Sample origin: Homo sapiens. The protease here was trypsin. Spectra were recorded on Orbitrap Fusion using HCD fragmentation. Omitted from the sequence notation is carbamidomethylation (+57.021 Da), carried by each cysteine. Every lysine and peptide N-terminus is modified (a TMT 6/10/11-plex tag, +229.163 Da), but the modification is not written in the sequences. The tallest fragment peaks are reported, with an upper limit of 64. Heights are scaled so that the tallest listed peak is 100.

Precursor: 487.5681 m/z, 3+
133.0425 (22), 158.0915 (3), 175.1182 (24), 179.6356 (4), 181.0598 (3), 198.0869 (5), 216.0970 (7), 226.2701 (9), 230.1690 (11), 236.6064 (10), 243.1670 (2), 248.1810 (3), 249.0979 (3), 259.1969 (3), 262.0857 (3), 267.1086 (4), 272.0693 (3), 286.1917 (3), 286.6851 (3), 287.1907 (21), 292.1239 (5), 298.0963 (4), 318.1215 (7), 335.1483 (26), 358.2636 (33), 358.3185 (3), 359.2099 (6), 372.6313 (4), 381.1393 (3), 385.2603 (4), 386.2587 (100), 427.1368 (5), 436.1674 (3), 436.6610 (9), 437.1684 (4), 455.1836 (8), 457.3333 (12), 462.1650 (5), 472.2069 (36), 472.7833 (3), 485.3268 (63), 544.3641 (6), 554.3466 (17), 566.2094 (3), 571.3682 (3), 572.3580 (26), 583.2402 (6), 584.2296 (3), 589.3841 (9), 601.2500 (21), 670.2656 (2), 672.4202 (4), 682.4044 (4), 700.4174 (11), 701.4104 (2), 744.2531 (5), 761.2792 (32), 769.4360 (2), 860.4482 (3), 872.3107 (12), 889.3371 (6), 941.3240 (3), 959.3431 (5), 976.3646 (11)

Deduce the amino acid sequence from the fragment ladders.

For precursor m/z 487.5681 and charge 3+: neutral mass 1459.682 Da.

In the y series, reading runs from the C-terminus and begins at water plus a proton (19.018):
y1 175.1182: +156.1004 = R
y2 335.1483: +160.0301 = C(+57.02)
y3 472.2069: +137.0586 = H
y4 601.2500: +129.0431 = E
y5 761.2792: +160.0292 = C(+57.02)
y6 889.3371: +128.0579 = Q
y7 976.3646: +87.0275 = S
The last y ion falls 484.33 short of MH+, which corresponds to a gap that could be R + V, after taking off the terminal +229.16

Starting from a proton (1.007), the b series reads from the N-terminus:
b1 287.1907: +286.1834 = G with the terminal +229.16
b2 386.2587: +99.0680 = V
b3 485.3268: +99.0681 = V
b4 572.3580: +87.0312 = S
b5 700.4174: +128.0594 = Q
b6 860.4482: +160.0308 = C(+57.02)

We match the spectrum to GVVSQCEHCR, calculated mass 1459.686 Da.

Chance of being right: 0.99
Peak labels: 175.1182 (y1); 335.1483 (y2); 472.2069 (y3); 236.6064 (y3^2+); 601.2500 (y4); 761.2792 (y5); 381.1393 (y5^2+); 889.3371 (y6); 976.3646 (y7); 287.1907 (b1); 386.2587 (b2); 485.3268 (b3); 572.3580 (b4); 700.4174 (b5); 860.4482 (b6); 158.0915 (y1-17); 318.1215 (y2-17); 455.1836 (y3-17); 583.2402 (y4-18); 292.1239 (y4-18^2+); 744.2531 (y5-17); 372.6313 (y5-17^2+); 872.3107 (y6-17); 436.1674 (y6-18^2+); 436.6610 (y6-17^2+); 959.3431 (y7-17); 554.3466 (b4-18); 682.4044 (b5-18); 259.1969 (a1); 358.2636 (a2); 457.3333 (a3); 544.3641 (a4); 672.4202 (a5); 198.0869 (int. SQ-18); 216.0970 (int. SQ); 249.0979 (int. EH-18); 267.1086 (int. EH); 298.0963 (int. HC); 427.1368 (int. CEH); 133.0425 (Imm-C(cam)); 230.1690 (tag ion)